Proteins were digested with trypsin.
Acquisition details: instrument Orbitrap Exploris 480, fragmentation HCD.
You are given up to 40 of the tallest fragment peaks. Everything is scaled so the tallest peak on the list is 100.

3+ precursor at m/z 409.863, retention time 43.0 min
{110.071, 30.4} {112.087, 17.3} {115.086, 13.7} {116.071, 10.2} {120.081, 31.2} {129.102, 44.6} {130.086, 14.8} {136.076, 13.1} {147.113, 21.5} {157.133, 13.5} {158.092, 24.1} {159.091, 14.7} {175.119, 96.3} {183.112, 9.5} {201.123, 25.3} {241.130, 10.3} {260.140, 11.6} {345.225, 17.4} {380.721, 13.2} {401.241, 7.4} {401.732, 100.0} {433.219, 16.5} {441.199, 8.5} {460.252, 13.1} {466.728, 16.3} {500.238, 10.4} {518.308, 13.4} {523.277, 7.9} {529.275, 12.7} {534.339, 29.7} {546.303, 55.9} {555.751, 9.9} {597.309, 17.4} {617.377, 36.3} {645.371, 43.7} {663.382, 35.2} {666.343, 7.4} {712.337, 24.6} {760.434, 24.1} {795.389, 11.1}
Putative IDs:
* VETWN[Deamidated]HDVAR: 0.99
Modifications: deamidation on N5; Share of listed intensity explained: 33%; Bonds covered: 6 of 9; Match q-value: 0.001; Residues the ladder does not order: V1-E2, T3-W4, V8-A9
Fragment annotation:
{110.071, 30.4}(imm(H)) {112.087, 17.3}(imm(R-NH3)) {115.086, 13.7}(unassigned) {116.071, 10.2}(unassigned) {120.081, 31.2}(unassigned) {129.102, 44.6}(unassigned) {130.086, 14.8}(unassigned) {136.076, 13.1}(unassigned) {147.113, 21.5}(unassigned) {157.133, 13.5}(unassigned) {158.092, 24.1}(y1-NH3) {159.091, 14.7}(imm(W)) {175.119, 96.3}(y1) {183.112, 9.5}(unassigned) {201.123, 25.3}(a2) {241.130, 10.3}(unassigned) {260.140, 11.6}(unassigned) {345.225, 17.4}(y3) {380.721, 13.2}(unassigned) {401.241, 7.4}(unassigned) {401.732, 100.0}(unassigned) {433.219, 16.5}(unassigned) {441.199, 8.5}(y7-NH3++) {460.252, 13.1}(y4) {466.728, 16.3}(unassigned) {500.238, 10.4}(y8++) {518.308, 13.4}(unassigned) {523.277, 7.9}(unassigned) {529.275, 12.7}(unassigned) {534.339, 29.7}(unassigned) {546.303, 55.9}(unassigned) {555.751, 9.9}(y9-H2O++) {597.309, 17.4}(y5) {617.377, 36.3}(unassigned) {645.371, 43.7}(unassigned) {663.382, 35.2}(unassigned) {666.343, 7.4}(unassigned) {712.337, 24.6}(y6) {760.434, 24.1}(unassigned) {795.389, 11.1}(unassigned)